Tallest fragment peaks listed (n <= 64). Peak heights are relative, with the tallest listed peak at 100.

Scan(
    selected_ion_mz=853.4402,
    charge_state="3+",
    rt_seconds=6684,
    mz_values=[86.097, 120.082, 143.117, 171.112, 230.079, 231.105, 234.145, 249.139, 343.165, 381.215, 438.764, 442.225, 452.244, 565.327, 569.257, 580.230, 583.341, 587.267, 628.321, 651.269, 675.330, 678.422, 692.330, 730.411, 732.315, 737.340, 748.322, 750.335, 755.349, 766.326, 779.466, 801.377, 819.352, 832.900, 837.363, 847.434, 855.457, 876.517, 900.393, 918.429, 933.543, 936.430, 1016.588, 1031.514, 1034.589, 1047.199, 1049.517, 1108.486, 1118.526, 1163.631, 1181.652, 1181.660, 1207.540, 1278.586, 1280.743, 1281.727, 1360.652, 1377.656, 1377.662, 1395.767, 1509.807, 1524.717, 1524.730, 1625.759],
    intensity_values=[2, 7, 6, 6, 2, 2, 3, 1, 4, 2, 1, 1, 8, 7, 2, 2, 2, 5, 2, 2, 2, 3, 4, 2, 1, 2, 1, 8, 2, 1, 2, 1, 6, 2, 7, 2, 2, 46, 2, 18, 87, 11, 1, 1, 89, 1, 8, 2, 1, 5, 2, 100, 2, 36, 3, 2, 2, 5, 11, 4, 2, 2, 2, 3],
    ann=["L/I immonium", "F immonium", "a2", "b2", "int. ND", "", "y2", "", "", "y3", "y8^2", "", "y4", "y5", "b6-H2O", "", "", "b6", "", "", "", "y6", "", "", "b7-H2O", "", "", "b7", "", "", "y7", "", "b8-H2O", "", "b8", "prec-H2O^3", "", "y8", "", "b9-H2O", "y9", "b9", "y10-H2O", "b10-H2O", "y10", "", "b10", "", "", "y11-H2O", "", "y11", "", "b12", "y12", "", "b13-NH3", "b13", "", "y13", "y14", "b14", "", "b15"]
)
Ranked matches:
- AVADTEYSVLNDVFTGPTLIAFSK - 0.99
Modifications: none
Chemical formula: C117H180N26O38
Matched intensity: 89%
Cleavages seen: 18 of 23
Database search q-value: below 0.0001
Measured neutral mass: 2557.299 Da
Stretches of unproven order: A1-V2, A3-E6, S23-K24

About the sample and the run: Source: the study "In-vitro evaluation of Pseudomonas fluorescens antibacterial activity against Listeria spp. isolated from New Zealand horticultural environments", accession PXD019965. The sample material stems from Pseudomonas fluorescens. Conditions of this sample: material: cells; medium: BHI broth; time: 24 h growth; extract: whole-cell lysate, tryptic digest. The protein sample was treated with trypsin for digestion. The mass spectrometer used for acquisition was TripleTOF 6600.